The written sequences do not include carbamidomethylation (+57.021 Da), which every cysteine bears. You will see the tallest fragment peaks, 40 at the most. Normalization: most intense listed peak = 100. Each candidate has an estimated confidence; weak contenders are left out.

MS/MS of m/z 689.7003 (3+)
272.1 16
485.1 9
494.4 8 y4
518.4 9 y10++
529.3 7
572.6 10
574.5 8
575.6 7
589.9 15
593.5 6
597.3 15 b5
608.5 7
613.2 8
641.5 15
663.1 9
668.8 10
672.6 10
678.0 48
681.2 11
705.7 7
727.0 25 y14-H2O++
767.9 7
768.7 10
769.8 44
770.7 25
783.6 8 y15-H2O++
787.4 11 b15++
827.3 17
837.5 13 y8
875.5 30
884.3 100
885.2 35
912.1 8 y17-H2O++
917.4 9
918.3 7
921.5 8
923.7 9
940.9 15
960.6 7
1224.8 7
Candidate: IIEQIGTYNPTSANAPEIK(+8)
Conf.: 0.80
Close rivals: n/a

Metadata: Sample origin: Staphylococcus aureus subsp. aureus str. Newman. The protein sample was treated with trypsin for digestion. Precursors were fragmented using CID. Fragments were measured at unit resolution, so match them within 0.5 m/z.